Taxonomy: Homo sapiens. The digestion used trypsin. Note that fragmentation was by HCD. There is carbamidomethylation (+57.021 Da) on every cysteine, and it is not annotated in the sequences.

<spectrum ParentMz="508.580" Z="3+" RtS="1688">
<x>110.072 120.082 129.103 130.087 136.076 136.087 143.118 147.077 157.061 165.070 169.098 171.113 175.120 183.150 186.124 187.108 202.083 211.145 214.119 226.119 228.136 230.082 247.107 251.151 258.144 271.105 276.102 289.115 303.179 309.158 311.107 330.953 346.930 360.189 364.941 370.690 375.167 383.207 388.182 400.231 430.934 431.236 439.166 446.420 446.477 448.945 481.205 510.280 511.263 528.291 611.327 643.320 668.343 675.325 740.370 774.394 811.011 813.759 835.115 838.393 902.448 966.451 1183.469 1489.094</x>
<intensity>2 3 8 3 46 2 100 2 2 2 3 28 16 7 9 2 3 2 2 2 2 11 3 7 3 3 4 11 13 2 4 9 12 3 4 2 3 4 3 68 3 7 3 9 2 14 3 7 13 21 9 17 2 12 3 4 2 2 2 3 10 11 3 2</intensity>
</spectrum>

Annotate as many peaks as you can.
a2 at 143.118, y4 at 400.231, immonium Y at 136.076, b2 at 171.113, y5 at 528.291, y1 at 175.120, y3 at 303.179, y5-NH3 at 511.263, y6 at 675.325, internal-SSN at 289.115, y9 at 966.451, y9-CH4SO at 902.448, internal-NV-CO at 186.124, y6-CH4SO at 611.327, internal-M[Oxidation]Q at 276.102, y7-CH4SO at 774.394, y4-NH3 at 383.207, internal-YM[Oxidation] at 311.107, y7 at 838.393, internal-SN at 202.083, internal-SSN-H2O at 271.105, internal-YM[Oxidation]Q at 439.166, b3 at 258.144, internal-VSSN at 388.182, internal-VS-H2O at 169.098, internal-QP at 226.119, b8-H2O at 668.343, internal-VGA at 228.136, internal-VS at 187.108, internal-NV at 214.119

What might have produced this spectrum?
AVSSNVGAYM[Oxidation]QPGAR
Est. probability: 99%
Could also be: none close

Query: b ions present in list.
b2 and b3.

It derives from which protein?
Tuftelin-interacting protein 11 (TFIP11, Q9UBB9), residues 714 to 728.

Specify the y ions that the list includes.
y1, y3, y4, y5, y6, y7 and y9.